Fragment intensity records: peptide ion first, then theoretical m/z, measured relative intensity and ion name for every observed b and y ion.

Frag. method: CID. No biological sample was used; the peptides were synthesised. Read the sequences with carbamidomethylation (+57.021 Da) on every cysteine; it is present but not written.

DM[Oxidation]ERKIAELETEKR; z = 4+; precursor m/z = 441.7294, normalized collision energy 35
175.119 10 y1+
263.070 8 b2+
267.156 37 y4++
303.214 21 y2+
331.677 4 y5++
338.658 6 b5++
363.536 21 y9+++
388.219 29 y6++
392.112 12 b3+
395.200 17 b6++
406.235 13 y10+++
411.204 6 b10+++
430.718 10 b7++
432.257 12 y3+
452.740 29 y7++
458.268 100 y11+++
488.259 85 y8++
495.240 31 b8++
501.283 54 y12+++
530.599 4 b13+++
533.304 25 y4+
544.801 31 y9++
548.213 8 b4+
550.294 8 y13+++
551.782 10 b9++
608.848 2 y10++
616.303 10 b10++
662.347 8 y5+
666.827 2 b11++
676.308 10 b5+
731.348 4 b12++
775.431 6 y6+

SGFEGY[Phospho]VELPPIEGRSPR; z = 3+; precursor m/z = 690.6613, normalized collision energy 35
292.129 4 b3+
421.172 5 b4+
456.257 2 y8++
504.783 64 y9++
561.325 14 y10++
572.326 1 y5+
625.846 13 y11++
675.380 16 y12++
721.223 2 b6+
796.895 16 y13++
820.291 2 b7+
825.406 100 y14++
889.927 11 y15++
949.334 3 b8+
963.461 2 y16++
1008.559 2 y9+
1062.418 7 b9+

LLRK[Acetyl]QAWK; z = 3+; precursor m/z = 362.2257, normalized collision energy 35
147.113 2 y1+
192.142 1 b3++
227.175 7 b2+
277.195 3 b4++
333.192 4 y2+
341.224 6 b5++
351.700 1 y5++
376.742 1 b6++
404.229 17 y3+
429.751 98 y6++
469.782 2 b7++
486.293 100 y7++
532.288 2 y4+
752.478 1 b6+

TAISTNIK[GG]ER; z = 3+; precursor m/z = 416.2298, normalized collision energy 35
173.092 12 b2+
175.119 1 y1+
273.653 2 y3++
286.176 2 b3+
304.162 6 y2+
330.195 2 y4++
387.217 2 y5++
437.741 3 y6++
472.264 2 b8++
481.257 16 y7++
537.799 100 y8++
546.299 9 y3+
573.317 6 y9++
588.299 3 b6+
659.383 1 y4+

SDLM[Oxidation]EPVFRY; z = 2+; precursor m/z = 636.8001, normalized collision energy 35
182.081 2 y1+
316.150 5 b3+
338.182 43 y2+
463.186 23 b4+
479.229 16 y7++
485.251 28 y3+
535.771 42 y8++
546.263 100 b9++
584.319 4 y4+
592.228 32 b5+
593.284 5 y9++
681.372 97 y5+
689.281 2 b6+
788.349 18 b7+
810.414 51 y6+
935.418 28 b8+
957.450 25 y7+
1070.534 1 y8+
1091.519 10 b9+

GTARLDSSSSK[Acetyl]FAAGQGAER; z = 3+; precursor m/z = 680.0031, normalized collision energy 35
230.114 3 b3+
250.153 1 b5++
280.643 2 y5++
304.162 11 y2+
307.666 1 b6++
309.154 2 y6++
351.182 4 b7++
375.199 9 y3+
380.191 4 y8++
386.215 7 b4+
394.698 2 b8++
432.220 49 y4+
438.215 4 b9++
453.725 14 y9++
481.731 4 b10++
499.299 7 b5+
538.778 7 y10++
560.279 22 y5+
566.783 16 b11++
582.294 10 y11++
614.326 16 b6+
617.300 91 y6+
625.810 5 y12++
640.318 45 b12++
669.326 9 y13++
688.337 62 y7+
701.358 3 b7+
711.355 100 b14++
712.842 11 y14++
739.865 32 b15++
759.374 35 y8+
770.355 26 y15++
788.390 3 b8+
803.895 53 b16++
826.897 36 y16++
832.405 18 b17++
867.924 22 b18++
875.422 10 b9+
904.948 8 y17++
906.443 57 y9+
932.445 23 b19++
940.466 5 y18++
962.454 8 b10+
990.990 2 y19++
1076.548 3 y10+
1132.559 6 b11+
1279.628 3 b12+

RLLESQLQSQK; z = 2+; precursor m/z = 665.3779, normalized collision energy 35
270.192 4 b2+
275.171 6 y2+
362.203 39 y3+
364.208 2 b6++
366.206 1 y6++
383.277 11 b3+
420.751 9 b7++
474.243 2 y8++
484.780 8 b8++
490.262 10 y4+
512.319 49 b4+
528.296 8 b9++
592.325 1 b10++
599.351 13 b5+
603.346 14 y5+
727.410 65 b6+
731.405 3 y6+
818.437 28 y7+
840.494 68 b7+
947.479 5 y8+
968.552 100 b8+
1055.584 37 b9+
1060.563 4 y9+
1173.647 6 y10+
1183.643 38 b10+

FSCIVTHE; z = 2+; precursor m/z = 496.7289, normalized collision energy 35
235.108 13 b2+
285.119 15 y2+
299.663 8 y5++
379.679 27 y6++
386.167 16 y3+
395.138 9 b3+
423.202 19 b7++
485.235 100 y4+
508.222 6 b4+
598.320 38 y5+
607.291 9 b5+
708.339 8 b6+
758.350 36 y6+
845.397 14 b7+

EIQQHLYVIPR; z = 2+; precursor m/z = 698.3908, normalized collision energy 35
243.134 3 b2+
272.172 48 y2+
324.197 1 y5++
371.193 5 b3+
375.201 2 b6++
380.739 2 y6++
385.256 45 y3+
449.269 9 y7++
456.732 2 b7++
484.324 32 y4+
499.251 4 b4+
513.298 4 y8++
562.809 4 b9++
577.327 15 y9++
611.335 4 b10++
633.870 32 y10++
636.310 24 b5+
647.388 100 y5+
749.394 32 b6+
760.472 66 y6+
897.531 66 y7+
912.457 16 b7+
1011.526 34 b8+
1025.589 29 y8+
1124.610 34 b9+
1153.648 7 y9+
1221.663 3 b10+

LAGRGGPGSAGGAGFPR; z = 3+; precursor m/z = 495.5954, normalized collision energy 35
175.119 1 y1+
185.128 4 b2+
272.172 12 y2+
274.153 3 y5++
302.664 3 y6++
305.177 1 b7++
331.174 7 y7++
366.693 8 y8++
377.204 11 b9++
398.251 2 b4+
410.209 4 y9++
412.722 32 b10++
419.240 16 y3+
438.720 3 y10++
441.233 38 b11++
455.272 5 b5+
469.744 29 b12++
476.262 100 y4+
487.246 12 y11++
505.262 25 b13++
512.294 4 b6+
515.757 3 y12++
533.773 16 b14++
544.268 3 y13++
547.299 21 y5+
604.320 44 y6+
607.307 16 b15++
622.318 4 y14++
650.829 39 y15++
655.834 1 b16++
661.342 77 y7+
666.368 5 b8+
686.347 14 y16++
732.379 8 y8+
753.400 9 b9+
819.411 2 y9+
824.437 7 b10+
876.432 1 y10+
881.459 3 b11+